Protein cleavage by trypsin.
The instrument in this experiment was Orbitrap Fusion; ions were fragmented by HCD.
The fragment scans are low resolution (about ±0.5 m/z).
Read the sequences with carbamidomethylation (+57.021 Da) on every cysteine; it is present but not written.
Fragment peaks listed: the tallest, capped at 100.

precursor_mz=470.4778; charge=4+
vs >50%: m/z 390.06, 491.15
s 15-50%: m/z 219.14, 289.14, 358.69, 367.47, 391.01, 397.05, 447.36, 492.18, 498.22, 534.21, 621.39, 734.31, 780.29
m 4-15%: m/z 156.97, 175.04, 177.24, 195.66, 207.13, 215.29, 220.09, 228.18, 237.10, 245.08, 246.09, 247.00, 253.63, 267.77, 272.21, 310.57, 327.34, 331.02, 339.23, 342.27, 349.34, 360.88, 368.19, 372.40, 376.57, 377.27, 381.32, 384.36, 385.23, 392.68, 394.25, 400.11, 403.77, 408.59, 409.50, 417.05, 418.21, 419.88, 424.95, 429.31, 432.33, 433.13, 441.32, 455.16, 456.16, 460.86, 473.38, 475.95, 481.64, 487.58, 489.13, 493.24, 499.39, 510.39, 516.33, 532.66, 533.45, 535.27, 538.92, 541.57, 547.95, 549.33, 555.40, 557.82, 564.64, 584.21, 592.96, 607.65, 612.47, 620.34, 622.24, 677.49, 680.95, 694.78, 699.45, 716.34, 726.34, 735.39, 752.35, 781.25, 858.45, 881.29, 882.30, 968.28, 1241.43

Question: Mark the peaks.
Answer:
| m/z | ion |
|---|---|
| 175.04 | y1 |
| 219.14 | a2 |
| 246.09 | y4^2 |
| 289.14 | y2 |
| 376.57 | b10^3 or y7^2 |
| 390.06 | y3 |
| 447.36 | b8^2 |
| 491.15 | y4 |
| 492.18 | y4 iso1 |
| 564.64 | b10^2 |
| 592.96 | b11^2 |
| 620.34 | y5-H2O |
| 621.39 | b12^2 |
| 694.78 | b13^2 |
| 734.31 | y7-H2O |
| 752.35 | y7 |
| 780.29 | b7 |
| 781.25 | b7 iso1 |
| 882.30 | y8-NH3 |
| 1241.43 | b12 |

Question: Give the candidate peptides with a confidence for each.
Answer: FVHSGDHISFGGFTTNR [firm, 99%]

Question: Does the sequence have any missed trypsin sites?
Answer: There are none.

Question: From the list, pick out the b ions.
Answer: b7, b8, b10, b11, b12 and b13.

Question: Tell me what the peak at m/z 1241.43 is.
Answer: It is b12 at m/z 1241.43: the first 12 residues (FVHSGDHISFGG), charge 1+.